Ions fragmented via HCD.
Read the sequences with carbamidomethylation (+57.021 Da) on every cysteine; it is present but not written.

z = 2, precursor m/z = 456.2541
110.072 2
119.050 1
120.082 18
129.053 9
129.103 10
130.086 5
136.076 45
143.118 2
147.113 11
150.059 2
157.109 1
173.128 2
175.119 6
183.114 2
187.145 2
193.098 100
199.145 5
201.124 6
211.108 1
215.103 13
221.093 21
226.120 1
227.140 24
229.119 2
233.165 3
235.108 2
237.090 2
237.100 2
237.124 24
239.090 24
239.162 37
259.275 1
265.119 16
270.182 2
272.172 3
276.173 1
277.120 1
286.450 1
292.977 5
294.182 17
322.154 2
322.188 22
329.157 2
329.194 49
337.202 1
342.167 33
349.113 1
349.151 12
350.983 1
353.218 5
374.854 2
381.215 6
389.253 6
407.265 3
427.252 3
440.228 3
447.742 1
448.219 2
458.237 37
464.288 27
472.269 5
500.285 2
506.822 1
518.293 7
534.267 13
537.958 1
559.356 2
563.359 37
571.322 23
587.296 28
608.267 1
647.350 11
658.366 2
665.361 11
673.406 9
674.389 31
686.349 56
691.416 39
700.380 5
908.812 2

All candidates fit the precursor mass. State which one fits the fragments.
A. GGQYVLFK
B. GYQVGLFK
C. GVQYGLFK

B - GYQVGLFK.

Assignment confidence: secure
Assignments: y_1 (147.113) | y_2 (294.182) | y_3 (407.265) | y_4 (464.288) | y_5 (563.359) | y_6 (691.416) | b_2 (221.093) | b_3 (349.151) | b_4 (448.219) | y_1-H2O (129.103) | y_1-NH3 (130.086) | y_2-H2O (276.173) | y_3-H2O (389.253) | y_6-NH3 (674.389) | a_2 (193.098) | precursor-NH3²⁺ (447.742) | internal-VGL (270.182) | imm(F) (120.082) | imm(Y) (136.076)